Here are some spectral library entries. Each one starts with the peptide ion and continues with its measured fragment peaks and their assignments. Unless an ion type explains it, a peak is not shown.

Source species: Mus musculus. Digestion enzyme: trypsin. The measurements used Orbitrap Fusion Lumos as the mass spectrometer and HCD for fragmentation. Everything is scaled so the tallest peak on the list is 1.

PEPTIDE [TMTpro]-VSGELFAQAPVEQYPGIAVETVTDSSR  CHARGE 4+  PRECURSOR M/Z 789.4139
120.081  1.00 "immonium F"
136.076  0.36 "immonium Y"
268.166  0.16 "internal APV"
326.171  0.20 "internal PVE"
349.183  0.29 "y(3)+"
404.285  0.13 "b(1)+"
454.231  0.22 "internal PVEQ"
565.258  0.24 "y(5)+"
664.326  0.18 "y(6)+"
765.374  0.27 "y(7)+"
894.416  0.27 "y(8)+"
937.533  0.23 "b(6)+"
993.488  0.14 "y(9)+"
994.495  0.16 "y(9)+ M+1"
1008.568  0.19 "b(7)+"
1064.522  0.28 "y(10)+"
1207.660  0.22 "b(9)+"
1331.677  0.29 "y(13)+"
Certainty: 0.99

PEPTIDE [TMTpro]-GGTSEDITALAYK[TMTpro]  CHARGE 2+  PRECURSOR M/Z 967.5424
305.215  0.29 "intact tag"
362.236  0.22 "b(1)+"
451.320  0.69 "y(1)+"
520.307  0.20 "b(3)+"
614.384  0.61 "y(2)+"
685.420  0.63 "y(3)+"
736.378  0.14 "b(5)+"
798.508  0.30 "y(4)+"
851.407  1.00 "b(6)+"
869.544  0.24 "y(5)+"
964.493  0.24 "b(7)+"
965.493  0.27 "b(7)+ M+1"
970.592  0.14 "y(6)+"
1065.542  0.28 "b(8)+"
1083.680  0.16 "y(7)+"
1118.566  0.11 "b(9)-H2O+"
1136.578  0.32 "b(9)+"
1249.660  0.31 "b(10)+"
1250.667  0.36 "b(10)+ M+1"
1320.699  0.17 "b(11)+"
Certainty: 0.99

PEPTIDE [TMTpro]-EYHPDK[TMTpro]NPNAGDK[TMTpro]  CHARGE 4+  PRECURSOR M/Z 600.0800
110.071  0.51 "immonium H"
212.104  0.18 "internal NP"
305.215  0.36 "intact tag"
367.694  0.24 "b(3)++"
434.258  0.54 "b(1)+"
451.321  0.54 "y(1)+"
453.256  0.21 "y(6)++"
473.733  0.24 "b(5)++"
498.274  0.53 "b(7)+++"
555.314  0.17 "y(10)+++"
566.349  0.23 "y(2)+"
568.639  0.40 "b(9)+++"
595.826  0.33 "prec-NH3++++"
596.076  0.20 "prec-NH3++++ M+1"
597.322  1.00 "b(2)+"
623.369  0.71 "y(3)+"
694.406  0.57 "y(4)+"
706.387  0.44 "a(3)+"
734.380  0.86 "b(3)+"
746.907  0.43 "b(7)++"
759.434  0.27 "internal PDK[TMTpro]N"
808.449  0.22 "y(5)+"
832.466  0.22 "y(10)++"
905.503  0.49 "y(6)+"
Certainty: 0.99